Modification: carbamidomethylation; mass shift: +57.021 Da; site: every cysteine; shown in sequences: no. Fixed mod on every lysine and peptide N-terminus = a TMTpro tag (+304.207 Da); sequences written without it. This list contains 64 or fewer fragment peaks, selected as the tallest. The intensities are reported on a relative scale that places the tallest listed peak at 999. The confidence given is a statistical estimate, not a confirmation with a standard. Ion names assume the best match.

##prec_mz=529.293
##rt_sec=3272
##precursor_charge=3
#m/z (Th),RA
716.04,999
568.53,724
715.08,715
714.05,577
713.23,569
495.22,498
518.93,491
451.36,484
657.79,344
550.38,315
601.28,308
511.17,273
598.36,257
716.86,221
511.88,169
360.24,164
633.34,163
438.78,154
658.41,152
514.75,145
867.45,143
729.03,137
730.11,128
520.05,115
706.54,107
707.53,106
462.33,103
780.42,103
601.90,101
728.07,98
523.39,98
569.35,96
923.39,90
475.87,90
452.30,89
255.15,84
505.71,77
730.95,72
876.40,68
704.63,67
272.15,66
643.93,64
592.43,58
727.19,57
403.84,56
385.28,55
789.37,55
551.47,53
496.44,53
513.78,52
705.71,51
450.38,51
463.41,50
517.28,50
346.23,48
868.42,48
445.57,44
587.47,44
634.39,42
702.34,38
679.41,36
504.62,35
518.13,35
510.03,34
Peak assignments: 255.15: y2-NH3, 272.15: y2, 360.24: b3 2+, 385.28: y3, 403.84: b4 2+, 518.93: b6-H2O 2+, 523.39: p-H2O 3+, 601.28: b7 2+, 633.34: y5, 634.39: y5 13C, 657.79: b8 2+, 702.34: b3-NH3, 706.54: b9 2+, 780.42: y6, 789.37: b4-NH3, 867.45: y7, 868.42: y7 13C
Proposed sequence: REESFTFIPR
Probability correct: 0.99
Next best: none found
Chemical formula: C66[13C]7H113N17[15N]2O20; Monoisotopic mass: 1584.8585 Da; Cleavages seen: 6 of 9; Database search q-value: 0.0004; Organism: Homo sapiens; Stretches of unproven order: R1-E3, T6-F7

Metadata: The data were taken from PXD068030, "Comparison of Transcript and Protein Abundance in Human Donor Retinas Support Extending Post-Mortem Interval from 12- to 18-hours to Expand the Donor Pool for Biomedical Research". Sampled organism(s): Homo sapiens. Experimental condition: material: retina (macular punch inferior to fovea); mixed in multiplex: post-mortem interval 12 h and 18 h, 7 donors; fraction: high pH fraction 23% acetonitrile. Protein cleavage by trypsin. Acquisition details: instrument Orbitrap Eclipse, fragmentation CID. Fragment masses are of low resolution, good to about 0.5 m/z.